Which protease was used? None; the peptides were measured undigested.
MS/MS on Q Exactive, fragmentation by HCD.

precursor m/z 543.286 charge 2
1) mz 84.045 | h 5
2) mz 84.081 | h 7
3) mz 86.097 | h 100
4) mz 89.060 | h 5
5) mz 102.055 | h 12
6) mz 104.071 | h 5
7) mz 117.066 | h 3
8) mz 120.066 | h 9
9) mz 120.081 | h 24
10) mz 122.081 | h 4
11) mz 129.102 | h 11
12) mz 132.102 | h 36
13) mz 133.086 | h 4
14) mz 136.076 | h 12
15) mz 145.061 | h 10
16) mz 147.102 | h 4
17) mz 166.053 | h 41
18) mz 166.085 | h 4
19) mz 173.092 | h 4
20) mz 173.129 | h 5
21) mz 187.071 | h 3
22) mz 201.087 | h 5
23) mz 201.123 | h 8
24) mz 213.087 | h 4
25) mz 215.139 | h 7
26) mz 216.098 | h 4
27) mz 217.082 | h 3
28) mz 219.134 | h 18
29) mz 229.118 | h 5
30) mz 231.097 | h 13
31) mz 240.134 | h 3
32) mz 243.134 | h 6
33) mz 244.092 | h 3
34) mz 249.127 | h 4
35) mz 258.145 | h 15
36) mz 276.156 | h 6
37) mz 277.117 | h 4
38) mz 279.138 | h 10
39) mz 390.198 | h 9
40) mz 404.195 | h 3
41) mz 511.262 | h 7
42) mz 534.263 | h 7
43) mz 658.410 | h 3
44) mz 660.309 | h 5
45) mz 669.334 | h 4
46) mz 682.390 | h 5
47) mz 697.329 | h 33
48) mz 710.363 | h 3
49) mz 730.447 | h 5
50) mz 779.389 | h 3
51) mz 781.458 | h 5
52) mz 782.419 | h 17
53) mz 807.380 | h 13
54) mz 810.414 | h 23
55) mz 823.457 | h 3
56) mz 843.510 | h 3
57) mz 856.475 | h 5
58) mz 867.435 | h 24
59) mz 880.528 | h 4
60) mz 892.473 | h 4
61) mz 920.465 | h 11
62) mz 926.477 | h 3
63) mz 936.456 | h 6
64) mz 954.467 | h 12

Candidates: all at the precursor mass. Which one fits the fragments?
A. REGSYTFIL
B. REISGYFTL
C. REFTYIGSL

C, peptide REFTYIGSL. Count the b and y ions that match: 2 for A, 2 for B and 8 for C.

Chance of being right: 99%
Peak labels: 86.097 -> L/I immonium, 132.102 -> y1+, 697.329 -> b5+, 867.435 -> b7+, 120.081 -> F immonium, 810.414 -> b6+, 219.134 -> y2+, 782.419 -> a6+, 258.145 -> y3-H2O+, 102.055 -> E immonium, 136.076 -> Y immonium, 954.467 -> b8+, 145.061 -> internal GS, 201.123 -> y2-H2O+, 534.263 -> b4+, 936.456 -> b8-H2O+, 276.156 -> y3+, 84.045 -> E-H2O immonium, 669.334 -> a5+, 277.117 -> internal EF, 926.477 -> a8+, 117.066 -> internal GS-CO